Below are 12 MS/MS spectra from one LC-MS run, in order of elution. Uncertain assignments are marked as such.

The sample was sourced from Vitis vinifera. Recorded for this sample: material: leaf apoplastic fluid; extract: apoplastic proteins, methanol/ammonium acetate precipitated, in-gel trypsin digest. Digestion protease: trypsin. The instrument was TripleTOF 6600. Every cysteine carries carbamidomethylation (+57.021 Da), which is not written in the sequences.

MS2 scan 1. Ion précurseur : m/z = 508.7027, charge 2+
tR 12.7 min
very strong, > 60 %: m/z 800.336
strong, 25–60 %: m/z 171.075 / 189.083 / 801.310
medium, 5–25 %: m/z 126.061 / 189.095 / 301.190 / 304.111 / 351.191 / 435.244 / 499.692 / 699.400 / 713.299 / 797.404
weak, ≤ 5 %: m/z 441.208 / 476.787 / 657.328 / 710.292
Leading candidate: SESENCYK, probability 50%; or another sequence or form, probability 50%
Peaks accounted for:
189.08	a2
304.11	b3
499.69	precursor-18^2
713.30	y5
800.34	y6

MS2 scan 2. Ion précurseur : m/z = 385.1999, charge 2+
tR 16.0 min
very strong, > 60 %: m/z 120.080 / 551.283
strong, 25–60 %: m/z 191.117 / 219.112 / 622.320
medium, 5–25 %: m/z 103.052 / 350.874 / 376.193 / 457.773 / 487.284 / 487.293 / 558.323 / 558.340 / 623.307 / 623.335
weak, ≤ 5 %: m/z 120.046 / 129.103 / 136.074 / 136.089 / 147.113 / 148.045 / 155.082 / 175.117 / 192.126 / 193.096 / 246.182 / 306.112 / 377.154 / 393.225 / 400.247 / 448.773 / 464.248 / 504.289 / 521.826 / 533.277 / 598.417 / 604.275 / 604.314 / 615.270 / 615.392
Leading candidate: FASAM(ox)VK, probability 95%
PTMs: oxidation on M5
Theoretical neutral mass: 768.3840 Da
Backbone bonds with an ion: 6 of 6
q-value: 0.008
Peaks accounted for:
120.08	imm. F
129.10	y1-18
147.11	y1
191.12	a2
219.11	b2
246.18	y2
306.11	internal SAM(ox)
376.19	precursor-18^2
377.15	internal ASAM(ox)
393.23	y3
464.25	y4
487.28	y5-64
533.28	y5-18
551.28	y5
558.32	y6-64
604.31	y6-18
622.32	y6

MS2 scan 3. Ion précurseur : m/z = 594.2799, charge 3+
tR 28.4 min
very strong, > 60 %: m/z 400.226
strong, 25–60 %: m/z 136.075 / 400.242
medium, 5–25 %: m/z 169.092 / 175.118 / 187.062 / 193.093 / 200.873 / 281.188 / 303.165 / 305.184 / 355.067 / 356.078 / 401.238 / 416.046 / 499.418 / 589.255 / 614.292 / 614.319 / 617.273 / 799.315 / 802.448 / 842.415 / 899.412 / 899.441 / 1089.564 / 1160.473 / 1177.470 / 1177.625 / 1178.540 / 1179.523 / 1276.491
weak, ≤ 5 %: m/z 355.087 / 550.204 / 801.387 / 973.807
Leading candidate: unknown

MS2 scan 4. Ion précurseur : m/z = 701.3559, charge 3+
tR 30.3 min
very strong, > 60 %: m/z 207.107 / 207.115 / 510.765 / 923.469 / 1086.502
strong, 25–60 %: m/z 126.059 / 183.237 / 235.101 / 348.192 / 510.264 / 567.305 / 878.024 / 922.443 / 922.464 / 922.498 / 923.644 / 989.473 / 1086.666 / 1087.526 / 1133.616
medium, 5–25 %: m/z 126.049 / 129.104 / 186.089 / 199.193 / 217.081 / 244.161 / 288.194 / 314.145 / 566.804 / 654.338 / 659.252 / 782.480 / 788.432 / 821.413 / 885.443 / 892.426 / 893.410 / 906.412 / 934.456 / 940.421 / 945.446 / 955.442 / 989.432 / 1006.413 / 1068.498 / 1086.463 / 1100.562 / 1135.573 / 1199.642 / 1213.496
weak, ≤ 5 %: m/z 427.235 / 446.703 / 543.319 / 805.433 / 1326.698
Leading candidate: SFLLGQQNKPPPACCTGVK, probability 90%
PTMs: only the fixed ones
Theoretical neutral mass: 2101.0449 Da
Backbone bonds with an ion: 7 of 18
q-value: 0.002
Peaks accounted for:
129.10	y1-18
207.12	a2
235.10	b2
314.15	internal GQQ
348.19	b3
427.24	internal LGQQ
446.70	y8^2
654.34	b12^2
821.41	y15^2
892.43	y8
934.46	y17^2
989.47	y9
1068.50	y10-18
1086.50	y10

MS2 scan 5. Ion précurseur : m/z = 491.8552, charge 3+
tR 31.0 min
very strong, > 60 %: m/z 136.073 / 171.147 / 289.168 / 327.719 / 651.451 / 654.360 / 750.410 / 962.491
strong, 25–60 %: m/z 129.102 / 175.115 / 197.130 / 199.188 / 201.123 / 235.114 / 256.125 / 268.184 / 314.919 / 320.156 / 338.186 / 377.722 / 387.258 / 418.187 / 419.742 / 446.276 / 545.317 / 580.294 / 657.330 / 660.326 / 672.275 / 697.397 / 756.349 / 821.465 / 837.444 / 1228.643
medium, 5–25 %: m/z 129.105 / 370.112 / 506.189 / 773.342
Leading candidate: no peptide assigned

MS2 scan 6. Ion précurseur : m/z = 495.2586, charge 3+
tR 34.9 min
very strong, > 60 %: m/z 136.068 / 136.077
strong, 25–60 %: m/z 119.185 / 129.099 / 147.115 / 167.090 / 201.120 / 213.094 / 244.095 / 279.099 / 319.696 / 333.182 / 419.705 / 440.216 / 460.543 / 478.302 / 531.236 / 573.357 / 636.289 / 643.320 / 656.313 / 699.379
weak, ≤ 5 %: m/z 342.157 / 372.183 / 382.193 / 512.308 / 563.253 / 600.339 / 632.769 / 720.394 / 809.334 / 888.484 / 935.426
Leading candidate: none found

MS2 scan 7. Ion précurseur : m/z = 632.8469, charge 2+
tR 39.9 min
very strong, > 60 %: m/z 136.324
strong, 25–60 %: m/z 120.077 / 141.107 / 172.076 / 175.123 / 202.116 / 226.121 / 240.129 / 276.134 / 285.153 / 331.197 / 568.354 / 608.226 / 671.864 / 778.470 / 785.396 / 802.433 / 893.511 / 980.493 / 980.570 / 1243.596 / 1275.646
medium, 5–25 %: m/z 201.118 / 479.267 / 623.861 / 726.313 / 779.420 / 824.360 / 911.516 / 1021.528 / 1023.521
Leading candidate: NGLSDPLPGGLPK, probability 95%
PTMs: none
Theoretical neutral mass: 1263.6823 Da
Backbone bonds with an ion: 6 of 12
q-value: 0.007
Peaks accounted for:
172.08	b2
285.15	b3
568.35	y6
623.86	precursor-18^2
778.47	y8
893.51	y9
980.57	y10
1021.53	b11

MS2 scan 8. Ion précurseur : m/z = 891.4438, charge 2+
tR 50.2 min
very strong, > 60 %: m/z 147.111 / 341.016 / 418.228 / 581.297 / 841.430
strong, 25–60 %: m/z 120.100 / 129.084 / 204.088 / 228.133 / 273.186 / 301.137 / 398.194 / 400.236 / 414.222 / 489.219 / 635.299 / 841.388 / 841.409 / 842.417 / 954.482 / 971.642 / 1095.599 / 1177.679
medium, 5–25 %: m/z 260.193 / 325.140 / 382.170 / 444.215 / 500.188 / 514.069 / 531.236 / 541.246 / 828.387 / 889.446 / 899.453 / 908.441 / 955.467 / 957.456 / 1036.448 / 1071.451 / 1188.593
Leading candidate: NWINSNVLPYYPSSK, probability 90%
PTMs: none
Theoretical neutral mass: 1780.8784 Da
Backbone bonds with an ion: 7 of 14
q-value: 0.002
Peaks accounted for:
147.11	y1
301.14	b2
414.22	b3
418.23	y4
581.30	y5
828.39	b7
841.41	y7
842.42	y7 isotope
954.48	y8

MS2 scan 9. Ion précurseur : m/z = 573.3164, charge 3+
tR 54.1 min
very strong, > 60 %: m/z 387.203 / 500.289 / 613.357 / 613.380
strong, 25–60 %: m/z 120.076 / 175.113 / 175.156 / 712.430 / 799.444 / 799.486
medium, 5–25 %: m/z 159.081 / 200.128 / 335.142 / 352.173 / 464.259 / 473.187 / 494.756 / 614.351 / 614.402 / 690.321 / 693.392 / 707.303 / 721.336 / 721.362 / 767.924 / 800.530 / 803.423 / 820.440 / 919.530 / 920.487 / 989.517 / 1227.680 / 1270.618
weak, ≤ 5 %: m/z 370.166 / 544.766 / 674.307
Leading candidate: LTNYGATVVSVILPDR, probability 90%
PTMs: none
Theoretical neutral mass: 1716.9410 Da
Backbone bonds with an ion: 8 of 15
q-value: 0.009
Peaks accounted for:
175.11	y1
335.14	internal NYG
370.17	y3-17
387.20	y3
500.29	y4
613.36	y5
614.35	y5 isotope
712.43	y6
721.36	b7
799.49	y7
803.42	b8-17
820.44	b8
919.53	b9
989.52	b10-17

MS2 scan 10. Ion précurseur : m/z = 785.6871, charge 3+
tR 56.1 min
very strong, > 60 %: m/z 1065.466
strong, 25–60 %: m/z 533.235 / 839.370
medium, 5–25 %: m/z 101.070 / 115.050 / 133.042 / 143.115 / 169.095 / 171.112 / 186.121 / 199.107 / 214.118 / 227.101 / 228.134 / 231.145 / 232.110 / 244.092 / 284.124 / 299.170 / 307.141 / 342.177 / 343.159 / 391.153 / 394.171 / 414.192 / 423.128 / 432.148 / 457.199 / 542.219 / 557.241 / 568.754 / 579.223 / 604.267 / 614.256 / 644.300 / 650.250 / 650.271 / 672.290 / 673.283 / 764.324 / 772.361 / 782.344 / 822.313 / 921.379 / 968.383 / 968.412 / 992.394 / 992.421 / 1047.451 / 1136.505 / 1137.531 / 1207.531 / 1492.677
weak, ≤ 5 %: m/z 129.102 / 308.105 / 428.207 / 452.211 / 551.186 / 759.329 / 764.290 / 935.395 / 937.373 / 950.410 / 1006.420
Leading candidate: AVQDFCVADLTAPQGPAGYSCK, probability 90%
PTMs: only the fixed ones
Theoretical neutral mass: 2354.0671 Da
Backbone bonds with an ion: 10 of 21
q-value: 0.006
Peaks accounted for:
101.07	imm. Q
129.10	y1-18
133.04	imm. C(cam)
143.12	a2
171.11	b2
299.17	b3
307.14	y2
343.16	internal VQD
391.15	internal QDF
394.17	y3
414.19	b4
423.13	internal DFC
551.19	internal QDFC
557.24	y4
614.26	y5
764.32	y7-18
782.34	y7
839.37	y8
950.41	y9-17
1006.42	b9
1047.45	y10-17

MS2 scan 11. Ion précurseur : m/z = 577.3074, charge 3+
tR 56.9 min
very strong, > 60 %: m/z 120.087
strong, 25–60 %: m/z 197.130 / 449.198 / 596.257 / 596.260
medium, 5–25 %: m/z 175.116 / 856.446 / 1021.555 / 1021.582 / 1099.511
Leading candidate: FGTILVKDFIFGCGR, probability 90%
PTMs: only the fixed ones
Theoretical neutral mass: 1728.9021 Da
Backbone bonds with an ion: 6 of 14
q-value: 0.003
Peaks accounted for:
175.12	y1
449.20	y4
596.26	y5
856.45	y7
1021.58	b9
1099.51	y9

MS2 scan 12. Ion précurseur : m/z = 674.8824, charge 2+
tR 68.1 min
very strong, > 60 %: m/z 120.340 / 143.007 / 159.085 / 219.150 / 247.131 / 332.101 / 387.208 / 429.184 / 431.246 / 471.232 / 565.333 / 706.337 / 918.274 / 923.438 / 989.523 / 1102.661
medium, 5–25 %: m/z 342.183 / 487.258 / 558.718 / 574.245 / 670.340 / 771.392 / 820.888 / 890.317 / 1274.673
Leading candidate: no peptide assigned